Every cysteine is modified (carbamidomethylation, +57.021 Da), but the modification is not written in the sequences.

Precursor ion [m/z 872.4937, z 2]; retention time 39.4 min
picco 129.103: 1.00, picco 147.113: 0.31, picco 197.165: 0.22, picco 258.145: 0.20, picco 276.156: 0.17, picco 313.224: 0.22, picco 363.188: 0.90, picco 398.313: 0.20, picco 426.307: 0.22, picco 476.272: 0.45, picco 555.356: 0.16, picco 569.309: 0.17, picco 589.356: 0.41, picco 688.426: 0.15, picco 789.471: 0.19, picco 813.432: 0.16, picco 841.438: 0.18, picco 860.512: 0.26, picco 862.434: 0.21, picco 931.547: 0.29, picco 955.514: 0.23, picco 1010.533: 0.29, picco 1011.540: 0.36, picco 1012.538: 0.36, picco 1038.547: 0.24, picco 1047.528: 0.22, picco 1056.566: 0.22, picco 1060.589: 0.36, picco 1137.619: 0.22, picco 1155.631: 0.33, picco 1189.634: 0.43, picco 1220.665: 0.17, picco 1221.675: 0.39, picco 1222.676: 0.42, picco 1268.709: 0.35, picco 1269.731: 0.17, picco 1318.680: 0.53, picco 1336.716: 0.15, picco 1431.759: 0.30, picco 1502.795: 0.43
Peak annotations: 147.113 (y1+ +K) | 276.156 (y2+ +E) | 363.188 (y3+ +S) | 476.272 (y4+ +I) | 589.356 (y5+ +L) | 688.426 (y6+ +V) | 789.471 (y7+ +T) | 860.512 (y8+ +A) | 931.547 (y9+ +A) | 1060.589 (y10+ +E) | 1189.634 (y11+ +E) | 1318.680 (y12+ +E) | 1431.759 (y13+ +L) | 1502.795 (y14+ +A) | 313.224 (b3+ +KLA) | 426.307 (b4+ +L) | 555.356 (b5+ +E) | 813.432 (b7+ +EE) | 955.514 (b9+ +AA) | 1056.566 (b10+ +T) | 1155.631 (b11+ +V) | 1268.709 (b12+ +L) | 129.103 (y1-H2O+) | 258.145 (y2-H2O+) | 1038.547 (b10-H2O+) | 1137.619 (b11-H2O+) | 569.309 (b11-H2O++) | 398.313 (a4+)
Best hit: KLALEEEAATVLISEK
Estimated confidence: 99%
Not ruled out: none in contention
Calculated monoisotopic mass: 1742.9666 Da
Precursor mass error: +3.6 ppm
Intensity explained: 74%
Bonds covered: 14 of 15
Observed mass: 1742.973 Da
Order taken from the database: K1-L2

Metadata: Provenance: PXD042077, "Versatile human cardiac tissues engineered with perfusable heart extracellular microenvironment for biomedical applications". Sampled organism(s): Sus scrofa domesticus. Experimental condition: material: decellularized heart extracellular matrix hydrogel. The peptides come from proteins digested with trypsin. Instrument and fragmentation method: Q Exactive HF, HCD.